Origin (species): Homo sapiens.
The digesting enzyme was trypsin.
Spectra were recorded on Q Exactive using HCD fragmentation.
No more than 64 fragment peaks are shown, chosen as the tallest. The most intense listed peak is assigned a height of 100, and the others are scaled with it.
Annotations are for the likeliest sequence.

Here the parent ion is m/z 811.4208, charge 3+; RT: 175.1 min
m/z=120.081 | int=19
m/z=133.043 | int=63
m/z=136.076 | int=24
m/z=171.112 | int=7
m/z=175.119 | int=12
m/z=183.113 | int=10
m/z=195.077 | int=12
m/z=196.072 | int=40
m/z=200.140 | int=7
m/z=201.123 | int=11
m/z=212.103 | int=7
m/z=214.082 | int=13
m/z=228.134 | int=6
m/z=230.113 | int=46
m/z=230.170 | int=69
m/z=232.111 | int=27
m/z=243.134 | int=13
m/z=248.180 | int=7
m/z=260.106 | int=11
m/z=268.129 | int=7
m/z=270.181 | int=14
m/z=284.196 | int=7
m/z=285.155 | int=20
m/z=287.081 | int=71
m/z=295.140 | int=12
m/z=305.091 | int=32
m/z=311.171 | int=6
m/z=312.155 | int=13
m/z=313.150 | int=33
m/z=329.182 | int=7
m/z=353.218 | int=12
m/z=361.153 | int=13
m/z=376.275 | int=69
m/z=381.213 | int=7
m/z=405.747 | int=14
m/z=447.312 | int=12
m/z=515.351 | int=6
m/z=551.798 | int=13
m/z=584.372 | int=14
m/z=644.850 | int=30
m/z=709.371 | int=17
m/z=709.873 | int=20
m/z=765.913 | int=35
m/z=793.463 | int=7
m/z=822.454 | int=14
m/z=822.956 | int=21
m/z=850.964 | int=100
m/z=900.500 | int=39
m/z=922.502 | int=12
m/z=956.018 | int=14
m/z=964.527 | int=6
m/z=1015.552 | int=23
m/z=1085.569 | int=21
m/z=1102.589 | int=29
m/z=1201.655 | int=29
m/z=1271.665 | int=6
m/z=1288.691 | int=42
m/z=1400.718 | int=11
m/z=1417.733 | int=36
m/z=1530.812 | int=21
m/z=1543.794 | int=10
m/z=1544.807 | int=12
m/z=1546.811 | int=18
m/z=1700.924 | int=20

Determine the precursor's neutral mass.
With 1.00728 as the proton mass, (m/z − 1.00728) × 3 = 2431.241 Da.

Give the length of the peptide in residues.
Its length is 19 residues.

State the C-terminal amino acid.
Lysine, symbol K.

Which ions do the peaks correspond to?
376.28 y1 +K(+229.16)
405.75 y4^2 +MFR
1102.59 y6 +YE
551.80 y6^2
1201.66 y7 +V
1288.69 y8 +S
644.85 y8^2
1417.73 y9 +E
709.37 y9^2
1530.81 y10 +L
765.91 y10^2
822.45 y11^2 +L
1700.92 y12 +G
850.96 y12^2
900.50 y13^2 +V
964.53 y14^2 +Q
305.09 b3 +GSC(+57.02)
515.35 y2-NH3
793.46 y4-NH3
922.50 y5-NH3
1085.57 y6-NH3
1271.67 y8-NH3
1400.72 y9-NH3
956.02 y14-NH3^2
287.08 b3-H2O
171.11 internal GL
183.11 internal VT-H2O
200.14 internal QV-CO
201.12 internal VT
212.10 internal TQ-H2O
228.13 internal QV
230.11 internal TQ
232.11 internal C(+57.02)V-CO
243.13 internal LE
260.11 internal C(+57.02)V
270.18 internal VGL
284.20 internal GLL
285.16 internal QVG
311.17 internal VTQ-H2O
329.18 internal VTQ
361.15 internal C(+57.02)VT
120.08 imm. F
133.04 imm. C(cam)
136.08 imm. Y
230.17 whole tag
709.87 y9^2 13C
822.96 y11^2 13C

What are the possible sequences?
GSC(+57.02)VTQVGLLESVYEMFRK(+229.16)
Confidence in the match: 0.99
Close rivals: none close

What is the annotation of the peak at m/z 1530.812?
Peak m/z 1530.812 -> y10: the last 10 residues (LESVYEMFRK), charge 1+.

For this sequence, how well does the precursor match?
Compared with the calculated m/z (811.4220), the error amounts to -1.5 ppm.